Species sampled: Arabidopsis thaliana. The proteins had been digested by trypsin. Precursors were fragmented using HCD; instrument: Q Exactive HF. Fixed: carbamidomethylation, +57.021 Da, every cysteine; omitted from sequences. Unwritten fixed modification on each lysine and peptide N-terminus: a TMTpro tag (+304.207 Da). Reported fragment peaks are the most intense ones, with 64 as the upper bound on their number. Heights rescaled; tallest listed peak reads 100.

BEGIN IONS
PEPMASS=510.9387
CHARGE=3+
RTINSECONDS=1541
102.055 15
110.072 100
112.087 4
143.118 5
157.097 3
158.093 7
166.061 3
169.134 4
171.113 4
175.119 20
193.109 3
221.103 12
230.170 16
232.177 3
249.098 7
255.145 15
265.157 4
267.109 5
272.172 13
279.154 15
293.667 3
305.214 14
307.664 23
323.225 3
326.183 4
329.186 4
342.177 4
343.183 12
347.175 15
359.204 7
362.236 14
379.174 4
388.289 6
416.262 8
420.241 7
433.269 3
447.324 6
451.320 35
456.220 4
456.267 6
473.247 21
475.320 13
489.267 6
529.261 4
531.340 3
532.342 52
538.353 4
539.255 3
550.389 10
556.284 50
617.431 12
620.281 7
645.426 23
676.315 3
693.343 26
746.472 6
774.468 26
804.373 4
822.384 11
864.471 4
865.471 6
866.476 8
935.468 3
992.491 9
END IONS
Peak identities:
  102.06 Imm-E
  110.07 Imm-H
  112.09 Imm-R-NH3
  143.12 int(LG-CO)
  158.09 y1-NH3+
  171.11 int(LG)
  175.12 y1+
  249.10 int(EH-H2O)
  255.15 y2-NH3+
  267.11 int(EH)
  272.17 y2+
  305.21 whole tag
  342.18 y3-NH3+
  347.18 y6-CH4SO++
  359.20 y3+
  362.24 b1+
  379.17 y6++
  447.32 a2+
  456.22 y4-NH3+
  456.27 b6++
  473.25 y4+
  475.32 b2+
  532.34 b3+
  556.28 y5-CH4SO+
  617.43 a4+
  620.28 y5+
  645.43 b4+
  693.34 y6-CH4SO+
  746.47 a5+
  774.47 b5+
  822.38 y7-CH4SO+
  935.47 y8-CH4SO+
  992.49 y9-CH4SO+
Top candidate: GLGLEHM(ox)NSPR, 99%
Mods: oxidation on M7
Chemical formula: C58[13C]7H108N18[15N]2O20S
Precursor mass error: -0.2 ppm
Share of listed intensity explained: 70%
Bonds covered: 10 of 10
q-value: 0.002
Precursor neutral mass: 1529.794 Da
Stretches of unproven order: none